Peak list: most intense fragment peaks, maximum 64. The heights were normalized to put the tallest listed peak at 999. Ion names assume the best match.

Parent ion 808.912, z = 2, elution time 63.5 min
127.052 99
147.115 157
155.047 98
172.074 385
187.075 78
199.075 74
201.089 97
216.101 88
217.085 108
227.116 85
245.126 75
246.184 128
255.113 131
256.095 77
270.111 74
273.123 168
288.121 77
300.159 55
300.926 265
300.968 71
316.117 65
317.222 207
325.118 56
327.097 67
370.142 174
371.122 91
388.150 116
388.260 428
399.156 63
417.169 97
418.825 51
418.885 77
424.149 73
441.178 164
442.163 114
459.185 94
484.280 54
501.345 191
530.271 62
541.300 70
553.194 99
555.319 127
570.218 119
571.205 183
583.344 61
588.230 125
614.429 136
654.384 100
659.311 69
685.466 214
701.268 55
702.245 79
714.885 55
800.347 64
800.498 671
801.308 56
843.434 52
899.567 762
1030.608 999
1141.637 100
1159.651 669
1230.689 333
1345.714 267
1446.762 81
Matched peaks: -
Shortlist: no peptide assigned
Neutral mass: 1615.809 Da

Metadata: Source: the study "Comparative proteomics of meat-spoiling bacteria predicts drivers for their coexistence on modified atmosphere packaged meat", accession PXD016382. Peptides were produced with trypsin as the protease. Run on Q Exactive HF-X, fragmented with HCD.